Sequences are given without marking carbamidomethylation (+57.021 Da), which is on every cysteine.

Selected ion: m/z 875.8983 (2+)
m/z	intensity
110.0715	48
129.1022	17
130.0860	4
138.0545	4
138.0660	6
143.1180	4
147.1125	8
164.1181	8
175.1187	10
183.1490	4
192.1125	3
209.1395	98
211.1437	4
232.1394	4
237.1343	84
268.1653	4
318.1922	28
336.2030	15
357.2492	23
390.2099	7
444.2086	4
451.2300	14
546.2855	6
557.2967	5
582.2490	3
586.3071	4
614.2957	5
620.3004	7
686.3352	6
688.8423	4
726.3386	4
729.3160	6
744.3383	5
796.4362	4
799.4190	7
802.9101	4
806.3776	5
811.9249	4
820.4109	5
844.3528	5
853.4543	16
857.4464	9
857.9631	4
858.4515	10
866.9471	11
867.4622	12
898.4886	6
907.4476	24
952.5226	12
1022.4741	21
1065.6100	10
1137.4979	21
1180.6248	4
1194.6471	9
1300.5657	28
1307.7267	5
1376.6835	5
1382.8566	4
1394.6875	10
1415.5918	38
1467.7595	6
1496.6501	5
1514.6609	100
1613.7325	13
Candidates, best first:
1. HVVDYDDSSITENTR, probability 99%
Modifications: none | Molecular formula: C72H111N21O30 | Theoretical neutral mass: 1749.7806 Da | Explained intensity: 67% | Bond coverage: 11 of 14 | Source protein: Phosphoenolpyruvate carboxykinase (ATP) (PCK1, P10963) | Position in protein: 322-336 | Protein's organism: Saccharomyces cerevisiae | Termini: one end was not made by the enzyme
Marked peaks:
1514.6609  y13
209.1395  a2
237.1343  b2
110.0715  H immonium
1415.5918  y12
1300.5657  y11
318.1922  b3-H2O
907.4476  y8
1022.4741  y9
1137.4979  y10
336.2030  b3
451.2300  b4
1613.7325  y14
175.1187  y1
390.2099  y3
620.3004  y5
729.3160  b6
614.2957  b5
844.3528  b7
820.4109  y7
1496.6501  y13-H2O

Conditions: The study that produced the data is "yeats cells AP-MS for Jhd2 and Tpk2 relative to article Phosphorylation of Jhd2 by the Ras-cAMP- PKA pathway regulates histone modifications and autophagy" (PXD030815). The origin of the sample is Saccharomyces cerevisiae. Experimental condition: material: affinity-purified protein complexes from cell lysate; medium: YPD rich medium; time: grown to OD600 1.0; extract: anti-FLAG or IgG bead affinity purification, on-bead trypsin digest. The digestion used trypsin. Recorded with HCD fragmentation (instrument: Q Exactive HF).